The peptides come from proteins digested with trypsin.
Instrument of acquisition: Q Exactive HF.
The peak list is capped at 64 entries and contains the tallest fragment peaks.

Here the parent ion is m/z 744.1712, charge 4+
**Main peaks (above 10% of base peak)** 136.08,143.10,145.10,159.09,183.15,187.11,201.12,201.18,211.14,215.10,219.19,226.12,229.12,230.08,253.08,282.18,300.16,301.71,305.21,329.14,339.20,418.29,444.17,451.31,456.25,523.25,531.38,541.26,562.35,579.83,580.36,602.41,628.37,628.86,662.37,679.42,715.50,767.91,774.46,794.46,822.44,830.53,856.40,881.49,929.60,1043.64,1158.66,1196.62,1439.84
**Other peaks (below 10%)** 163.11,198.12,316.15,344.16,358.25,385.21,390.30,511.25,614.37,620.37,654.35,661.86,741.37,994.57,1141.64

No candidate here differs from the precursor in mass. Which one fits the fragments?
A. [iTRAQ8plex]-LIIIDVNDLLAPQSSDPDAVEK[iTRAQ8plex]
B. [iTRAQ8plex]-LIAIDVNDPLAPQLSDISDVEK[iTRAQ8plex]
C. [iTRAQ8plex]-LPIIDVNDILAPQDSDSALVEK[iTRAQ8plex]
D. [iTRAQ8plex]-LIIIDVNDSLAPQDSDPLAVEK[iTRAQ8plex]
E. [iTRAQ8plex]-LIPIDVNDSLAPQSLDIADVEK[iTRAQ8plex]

It is B, [iTRAQ8plex]-LIAIDVNDPLAPQLSDISDVEK[iTRAQ8plex].

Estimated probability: 99%
Annotated peaks: int. PL-CO = 183.15, int. DV-CO = 187.11, int. PQ-CO = 198.12, int. LS = 201.12, int. PL = 211.14, int. DV = 215.10, int. PQ = 226.12, int. ID = 229.12, int. ND = 230.08, int. PLA = 282.18, int. AID = 300.16, intact tag = 305.21, int. LSD = 316.15, int. DVN = 329.14, int. PQL = 339.20, a1 = 390.30, b1 = 418.29, int. DVND = 444.17, y1 = 451.31, b2 = 531.38, int. PQLSD = 541.26, y2-H2O = 562.35, y2 = 580.36, b3 = 602.41, int. PLAPQL = 620.37, y3 = 679.42, b4 = 715.50, y11^2 = 767.91, y4 = 794.46, b5 = 830.53, y5 = 881.49, b6 = 929.60, y6 = 994.57, b7 = 1043.64, b8-NH3 = 1141.64, b8 = 1158.66, y8 = 1196.62, b11 = 1439.84